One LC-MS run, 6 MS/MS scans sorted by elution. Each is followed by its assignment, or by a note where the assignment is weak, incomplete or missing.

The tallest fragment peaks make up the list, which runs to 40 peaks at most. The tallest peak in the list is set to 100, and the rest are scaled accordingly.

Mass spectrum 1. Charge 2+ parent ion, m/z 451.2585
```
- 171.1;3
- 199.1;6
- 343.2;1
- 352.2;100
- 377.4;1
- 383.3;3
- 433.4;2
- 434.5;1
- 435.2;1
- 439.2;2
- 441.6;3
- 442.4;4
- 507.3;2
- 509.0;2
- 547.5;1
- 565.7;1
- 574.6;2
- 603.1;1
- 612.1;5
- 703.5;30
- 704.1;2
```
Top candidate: VVPVTSGSR
Estimated confidence: leaning, 65%
Matched peaks: a2 171.1 | b2 199.1 | y7(2+) 352.2 | precursor-H2O(2+) 442.4 | y7 703.5

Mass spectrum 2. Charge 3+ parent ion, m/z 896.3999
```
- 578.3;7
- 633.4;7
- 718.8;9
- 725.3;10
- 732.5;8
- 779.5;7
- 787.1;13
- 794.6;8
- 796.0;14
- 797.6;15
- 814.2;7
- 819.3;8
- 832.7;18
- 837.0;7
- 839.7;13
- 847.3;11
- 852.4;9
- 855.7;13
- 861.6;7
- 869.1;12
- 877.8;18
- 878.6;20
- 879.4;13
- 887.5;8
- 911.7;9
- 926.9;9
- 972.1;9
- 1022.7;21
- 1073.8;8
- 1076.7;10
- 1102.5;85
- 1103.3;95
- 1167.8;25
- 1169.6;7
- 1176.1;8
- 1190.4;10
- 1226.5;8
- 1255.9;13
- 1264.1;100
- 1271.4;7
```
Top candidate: no confident match

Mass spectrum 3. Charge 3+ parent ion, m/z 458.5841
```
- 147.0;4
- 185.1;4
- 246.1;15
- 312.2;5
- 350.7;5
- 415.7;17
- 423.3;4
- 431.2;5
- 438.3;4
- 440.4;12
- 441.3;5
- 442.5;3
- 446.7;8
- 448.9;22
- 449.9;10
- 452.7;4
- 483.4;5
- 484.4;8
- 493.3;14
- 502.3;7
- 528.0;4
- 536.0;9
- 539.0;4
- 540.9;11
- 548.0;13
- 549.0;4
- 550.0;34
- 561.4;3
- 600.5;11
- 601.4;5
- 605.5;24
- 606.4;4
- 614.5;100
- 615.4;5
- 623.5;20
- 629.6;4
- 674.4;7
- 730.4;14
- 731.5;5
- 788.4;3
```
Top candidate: ERREEIATLEK
Estimated confidence: fairly confident, 95%
Matched peaks: y1 147.0 | y4(2+) 246.1 | b5(2+) 350.7 | y10(3+) 415.7 | b8(2+) 493.3 | y9-H2O(2+) 536.0 | b9-H2O(2+) 540.9 | b9(2+) 550.0 | y5 561.4 | b10-H2O(2+) 605.5 | b10(2+) 614.5 | y6 674.4

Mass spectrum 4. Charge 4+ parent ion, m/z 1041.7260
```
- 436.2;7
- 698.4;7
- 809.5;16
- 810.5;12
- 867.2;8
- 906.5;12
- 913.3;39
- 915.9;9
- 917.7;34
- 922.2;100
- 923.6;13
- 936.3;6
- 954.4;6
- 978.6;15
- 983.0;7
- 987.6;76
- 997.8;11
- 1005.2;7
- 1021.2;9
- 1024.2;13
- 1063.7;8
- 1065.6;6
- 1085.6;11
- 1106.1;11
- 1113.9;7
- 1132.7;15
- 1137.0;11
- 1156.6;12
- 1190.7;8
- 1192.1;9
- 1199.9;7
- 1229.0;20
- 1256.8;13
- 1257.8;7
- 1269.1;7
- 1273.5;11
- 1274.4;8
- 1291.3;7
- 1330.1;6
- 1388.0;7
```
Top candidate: unassigned

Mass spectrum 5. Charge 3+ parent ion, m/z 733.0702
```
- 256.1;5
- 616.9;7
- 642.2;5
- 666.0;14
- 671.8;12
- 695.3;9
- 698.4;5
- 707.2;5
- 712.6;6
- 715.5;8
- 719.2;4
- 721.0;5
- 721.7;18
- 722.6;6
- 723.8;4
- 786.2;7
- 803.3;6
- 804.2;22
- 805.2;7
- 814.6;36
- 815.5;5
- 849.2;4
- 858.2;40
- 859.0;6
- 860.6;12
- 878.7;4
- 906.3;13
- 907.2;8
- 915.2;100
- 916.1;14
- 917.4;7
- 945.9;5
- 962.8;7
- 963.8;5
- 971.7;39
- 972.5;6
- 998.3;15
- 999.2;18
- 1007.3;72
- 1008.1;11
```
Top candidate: ALALNSGTDALQLALQHYGLK
Estimated confidence: fairly confident, 90%
Matched peaks: b3 256.1 | y19-H2O(3+) or y19-NH3(3+) 666.0 | y19(3+) 671.8 | y14(2+) 786.2 | y15(2+) 814.6 | y16(2+) 858.2 | y17-H2O(2+) 906.3 | y17(2+) 915.2 | y18(2+) 971.7 | y19-H2O(2+) or y19-NH3(2+) 998.3 | y19(2+) 1007.3

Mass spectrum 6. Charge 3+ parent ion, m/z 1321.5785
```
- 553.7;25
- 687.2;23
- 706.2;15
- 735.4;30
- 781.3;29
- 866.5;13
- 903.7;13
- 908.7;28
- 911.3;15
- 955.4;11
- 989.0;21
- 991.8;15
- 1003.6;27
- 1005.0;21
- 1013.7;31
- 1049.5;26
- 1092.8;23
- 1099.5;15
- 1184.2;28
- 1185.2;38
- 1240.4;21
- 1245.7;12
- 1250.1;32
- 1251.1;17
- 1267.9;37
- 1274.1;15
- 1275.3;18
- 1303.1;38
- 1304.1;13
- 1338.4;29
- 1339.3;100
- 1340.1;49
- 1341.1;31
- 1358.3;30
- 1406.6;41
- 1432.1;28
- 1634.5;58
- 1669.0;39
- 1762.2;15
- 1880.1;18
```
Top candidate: no peptide assigned

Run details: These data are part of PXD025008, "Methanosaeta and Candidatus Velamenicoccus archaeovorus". Sample details: run type: fraction series; organism: Methanosaeta and Candidatus Velamenicoccus archaeovorus (enrichment culture); material: cells; medium: methanogenic medium with limonene as carbon source; extract: 10 000 S pellet (10kS cells); fraction: gel slice 02. The proteins were cleaved with trypsin. Acquisition details: instrument LTQ Orbitrap Velos, fragmentation CID. The fragment scans are low resolution (about ±0.5 m/z).